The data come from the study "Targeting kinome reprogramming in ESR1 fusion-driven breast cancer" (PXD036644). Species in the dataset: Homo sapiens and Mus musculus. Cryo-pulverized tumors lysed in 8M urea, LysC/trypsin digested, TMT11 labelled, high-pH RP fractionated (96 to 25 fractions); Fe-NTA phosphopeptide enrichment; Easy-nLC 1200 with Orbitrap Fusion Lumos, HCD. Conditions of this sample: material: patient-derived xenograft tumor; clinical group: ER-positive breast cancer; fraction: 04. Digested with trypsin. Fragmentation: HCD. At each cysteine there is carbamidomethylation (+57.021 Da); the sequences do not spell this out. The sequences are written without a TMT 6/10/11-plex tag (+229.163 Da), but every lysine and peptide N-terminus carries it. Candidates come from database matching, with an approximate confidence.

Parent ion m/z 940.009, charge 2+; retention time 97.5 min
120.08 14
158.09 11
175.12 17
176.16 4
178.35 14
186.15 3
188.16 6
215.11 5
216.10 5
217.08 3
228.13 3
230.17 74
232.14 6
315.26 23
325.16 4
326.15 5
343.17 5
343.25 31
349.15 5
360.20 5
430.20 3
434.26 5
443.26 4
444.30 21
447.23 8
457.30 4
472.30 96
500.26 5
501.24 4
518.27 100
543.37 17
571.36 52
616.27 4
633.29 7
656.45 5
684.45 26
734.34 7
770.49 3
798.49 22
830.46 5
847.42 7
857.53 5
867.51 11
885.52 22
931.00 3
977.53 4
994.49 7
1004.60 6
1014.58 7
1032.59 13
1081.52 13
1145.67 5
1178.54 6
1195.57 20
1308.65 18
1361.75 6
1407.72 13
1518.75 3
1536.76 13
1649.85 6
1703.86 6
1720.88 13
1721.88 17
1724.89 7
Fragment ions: 175.12: y1 +R, 232.14: y2 +G, 360.20: y3 +Q, 447.23: y4 +S, 518.27: y5 +A, 633.29: y6 +D, 734.34: y7 +T, 847.42: y8 +L, 994.49: y9 +F, 1081.52: y10 +S, 1195.57: y11 +N, 1308.65: y12 +I, 1407.72: y13 +V, 1536.76: y14 +E, 343.25: b1 +L, 472.30: b2 +E, 571.36: b3 +V, 684.45: b4 +I, 798.49: b5 +N, 885.52: b6 +S, 1032.59: b7 +F, 1145.67: b8 +L, 1361.75: b10 +TD, 158.09: y1-NH3, 215.11: y2-NH3, 343.17: y3-NH3, 430.20: y4-NH3, 500.26: y5-H2O, 501.24: y5-NH3, 616.27: y6-NH3, 1178.54: y11-NH3, 1518.75: y14-H2O, 867.51: b6-H2O, 1014.58: b7-H2O, 315.26: a1, 444.30: a2, 543.37: a3, 656.45: a4, 770.49: a5, 857.53: a6, 1004.60: a7, 931.00: prec-H2O++, 216.10: int. SQ, 217.08: int. TD, 228.13: int. IN, 349.15: int. NSF, 120.08: imm F, 230.17: intact tag
ID: LEVINSFLTDASQGR
Reliability: 99%
Formula: C79[13C]4H136N21[15N]O27
Calculated mass: 1878.0050 Da
Protein match: Protein LRATD2 (LRATD2, Q96KN1)
Location: 148-162
Organism: Homo sapiens
Observed mass: 1878.003 Da
Order not shown by the fragments: none